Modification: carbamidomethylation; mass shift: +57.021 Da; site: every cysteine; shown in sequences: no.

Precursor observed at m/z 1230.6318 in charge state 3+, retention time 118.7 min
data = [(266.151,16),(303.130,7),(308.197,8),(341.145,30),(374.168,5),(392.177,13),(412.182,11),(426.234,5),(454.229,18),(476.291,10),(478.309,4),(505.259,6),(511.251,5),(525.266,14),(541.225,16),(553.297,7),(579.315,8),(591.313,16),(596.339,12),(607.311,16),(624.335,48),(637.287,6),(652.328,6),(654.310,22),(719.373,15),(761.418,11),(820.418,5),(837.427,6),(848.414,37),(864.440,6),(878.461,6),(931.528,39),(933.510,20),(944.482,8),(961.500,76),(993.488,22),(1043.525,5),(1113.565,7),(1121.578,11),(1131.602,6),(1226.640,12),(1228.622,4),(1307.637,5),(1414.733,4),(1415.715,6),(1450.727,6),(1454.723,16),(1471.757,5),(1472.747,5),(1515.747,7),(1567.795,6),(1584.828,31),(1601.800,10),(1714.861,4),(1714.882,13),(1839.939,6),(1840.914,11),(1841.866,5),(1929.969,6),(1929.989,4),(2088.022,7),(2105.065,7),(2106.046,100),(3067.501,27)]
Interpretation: VAPDQLPPLPANEELPPAPIDSSIDKWFFISGASA
Certainty: good, 90%
Runners-up: none
Error: +1.9 ppm
Intensity explained: 55%
Backbone bonds with an ion: 12 of 34
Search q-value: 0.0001
Source protein: Inorganic pyrophosphatase (SMACR_00229, A0A8S9A903)
Organism: Sordaria macrospora
Precursor neutral mass: 3688.874 Da
Order taken from the database: V1-Q5, P7-L9, P10-E14, P16-A18, P19-D21, S22-I24, K26-F28, S31-A35
What each peak is: internal-PPA at 266.151, internal-SGAS at 303.130, internal-LPP at 308.197, internal-PDQ at 341.145, y5-H2O at 374.168, y5 at 392.177, internal-APDQ at 412.182, internal-PDQL at 454.229, y6 at 505.259, b5 at 511.251, internal-PANEE at 541.225, internal-PPAPID at 591.313, a6 at 596.339, b6-NH3 at 607.311, b6 at 624.335, y7 at 652.328, internal-PANEEL at 654.310, b9 at 931.528, y10 at 1113.565, y11 at 1228.622, b14-NH3 at 1454.723, b14 at 1471.757, y14 at 1515.747, b15-NH3 at 1567.795, b15 at 1584.828, y17 at 1840.914, b19-NH3 at 1929.989, y20-H2O at 2088.022, y20 at 2106.046

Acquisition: Source organism: Sordaria macrospora. The proteins had been digested by trypsin.